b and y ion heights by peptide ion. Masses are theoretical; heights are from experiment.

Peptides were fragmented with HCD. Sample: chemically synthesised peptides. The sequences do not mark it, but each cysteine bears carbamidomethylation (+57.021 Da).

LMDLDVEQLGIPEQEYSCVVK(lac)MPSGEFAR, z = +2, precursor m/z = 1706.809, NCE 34
[
175.119 Th, 8 y1
245.132 Th, 3 b2
246.156 Th, 3 y2
360.159 Th, 19 b3
393.224 Th, 10 y3
473.243 Th, 4 b4
522.267 Th, 2 y4
579.289 Th, 7 y5
588.270 Th, 16 b5
666.321 Th, 4 y6
687.338 Th, 8 b6
763.373 Th, 100 y7
816.381 Th, 6 b7
894.414 Th, 43 y8
944.439 Th, 9 b8
1057.523 Th, 7 b9
1094.530 Th, 31 y9
1114.545 Th, 10 b10
1193.598 Th, 17 y10
1227.629 Th, 2 b11
1292.667 Th, 3 y11
1960.921 Th, 2 b17
]

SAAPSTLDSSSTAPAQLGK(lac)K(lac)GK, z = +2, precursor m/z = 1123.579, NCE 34
[
147.113 Th, 18 y1
159.076 Th, 13 b2
204.134 Th, 9 y2
404.250 Th, 36 y3
604.366 Th, 15 y4
661.388 Th, 56 y5
774.472 Th, 25 y6
1070.620 Th, 100 y9
1141.658 Th, 20 y10
1242.705 Th, 11 y11
1329.737 Th, 11 y12
1416.769 Th, 10 y13
1503.801 Th, 10 y14
1618.828 Th, 15 y15
]

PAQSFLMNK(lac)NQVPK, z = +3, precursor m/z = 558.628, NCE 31
[
147.113 Th, 52 y1
169.097 Th, 11 b2
236.150 Th, 2 y4++
244.166 Th, 100 y2
297.156 Th, 40 b3
343.234 Th, 8 y3
384.188 Th, 13 b4
450.251 Th, 2 y7++
471.293 Th, 2 y4
531.256 Th, 26 b5
545.273 Th, 2 b9++
572.313 Th, 1 y9++
585.336 Th, 23 y5
602.295 Th, 1 b10++
644.340 Th, 20 b6
666.324 Th, 2 b11++
715.858 Th, 3 b12++
764.385 Th, 5 b13++
775.381 Th, 9 b7
785.452 Th, 6 y6
899.495 Th, 17 y7
1030.535 Th, 2 y8
1089.540 Th, 4 b9
]

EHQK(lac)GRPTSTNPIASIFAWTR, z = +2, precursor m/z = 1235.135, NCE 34
[
175.119 Th, 100 y1
267.109 Th, 55 b2
276.167 Th, 10 y2
395.167 Th, 34 b3
533.283 Th, 13 y4
595.283 Th, 14 b4
680.352 Th, 14 y5
703.345 Th, 11 b12++
795.405 Th, 12 b14++
808.406 Th, 18 b6
880.468 Th, 12 y7
951.505 Th, 15 y8
1161.641 Th, 20 y10
1308.629 Th, 16 b11
1661.865 Th, 33 y15
]

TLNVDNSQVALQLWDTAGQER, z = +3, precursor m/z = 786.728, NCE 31
[
175.119 Th, 95 y1
215.139 Th, 100 b2
245.124 Th, 10 y4++
304.162 Th, 9 y2
329.182 Th, 17 b3
428.250 Th, 16 b4
489.242 Th, 32 y4
543.277 Th, 15 b5
560.279 Th, 7 y5
658.833 Th, 5 y11++
661.326 Th, 35 y6
744.352 Th, 17 b7
776.353 Th, 54 y7
962.433 Th, 29 y8
971.479 Th, 21 b9
1155.600 Th, 6 b11
1203.575 Th, 2 y10
1316.659 Th, 5 y11
1486.765 Th, 3 y13
]

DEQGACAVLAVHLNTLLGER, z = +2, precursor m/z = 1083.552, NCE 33
[
175.119 Th, 51 y1
245.077 Th, 24 b2
304.162 Th, 5 y2
361.183 Th, 13 y3
373.135 Th, 9 b3
430.157 Th, 18 b4
474.267 Th, 8 y4
501.194 Th, 16 b5
661.225 Th, 11 b6
688.399 Th, 13 y6
732.262 Th, 15 b7
802.442 Th, 29 y7
831.330 Th, 7 b8
915.526 Th, 38 y8
1052.585 Th, 100 y9
1151.653 Th, 66 y10
1222.690 Th, 81 y11
1335.774 Th, 96 y12
1434.843 Th, 37 y13
1505.880 Th, 29 y14
1665.911 Th, 24 y15
1793.969 Th, 10 y17
]